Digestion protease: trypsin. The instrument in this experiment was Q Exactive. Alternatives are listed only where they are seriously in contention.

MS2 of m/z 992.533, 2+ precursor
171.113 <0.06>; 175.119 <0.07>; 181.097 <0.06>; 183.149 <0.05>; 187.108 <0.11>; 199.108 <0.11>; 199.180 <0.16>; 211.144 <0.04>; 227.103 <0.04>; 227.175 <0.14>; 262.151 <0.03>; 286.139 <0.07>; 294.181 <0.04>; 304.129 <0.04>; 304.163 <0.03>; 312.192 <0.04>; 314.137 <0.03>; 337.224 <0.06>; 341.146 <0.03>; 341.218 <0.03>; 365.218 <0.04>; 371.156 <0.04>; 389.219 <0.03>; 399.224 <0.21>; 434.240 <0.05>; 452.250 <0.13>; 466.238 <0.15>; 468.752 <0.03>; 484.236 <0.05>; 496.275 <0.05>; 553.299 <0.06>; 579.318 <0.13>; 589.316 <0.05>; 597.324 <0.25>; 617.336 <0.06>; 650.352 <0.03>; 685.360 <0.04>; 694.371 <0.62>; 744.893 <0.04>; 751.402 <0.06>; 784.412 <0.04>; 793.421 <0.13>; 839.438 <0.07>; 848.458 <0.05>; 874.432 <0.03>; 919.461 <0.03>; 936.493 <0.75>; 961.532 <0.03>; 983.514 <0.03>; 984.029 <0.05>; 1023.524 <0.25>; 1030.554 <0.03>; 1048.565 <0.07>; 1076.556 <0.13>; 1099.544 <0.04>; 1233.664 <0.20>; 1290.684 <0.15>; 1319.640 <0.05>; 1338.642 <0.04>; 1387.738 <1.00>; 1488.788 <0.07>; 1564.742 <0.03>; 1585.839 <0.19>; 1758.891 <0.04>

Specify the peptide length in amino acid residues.
The peptide has 19 residues.

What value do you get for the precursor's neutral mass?
The m/z less the proton mass (1.00728), all multiplied by 2, is 1983.051 Da.

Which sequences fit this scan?
LLGDPTPGPLSPPYLGFSR (confidence 99%)

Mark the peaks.
mz,ion
1387.74,y13
936.49,y8
694.37,b7
597.32,b6
1023.52,y9
399.22,b4
1233.66,y11
1585.84,y15
199.18,a2
1290.68,y12
466.24,y4
227.18,b2
793.42,y15++
579.32,y5
452.25,int. PGPLS
199.11,int. PT
175.12,y1
839.44,y7
286.14,int. LGD
1048.57,b11
1488.79,y14
617.34,y11++
181.10,int. PT-H2O
751.40,b8
171.11,int. LG
183.15,int. PL-CO
496.28,b5
848.46,b9
365.22,int. PGPL
784.41,y15-H2O++
685.36,y13-H2O++
744.89,y14++
211.14,int. PL
371.16,int. GDPT
314.14,int. DPT
262.15,y2
919.46,y8-NH3
961.53,b10
1030.55,b11-H2O

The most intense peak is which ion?
The ion at m/z 1387.738 is y13, corresponding to the last 13 residues (PGPLSPPYLGFSR), charge 1+.

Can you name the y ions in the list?
y1, y2, y4, y5, y7, y8, y9, y11, y12, y13, y14 and y15.

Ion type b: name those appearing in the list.
b2, b4, b5, b6, b7, b8, b9, b10 and b11.

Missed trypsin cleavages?
Missed cleavages: none.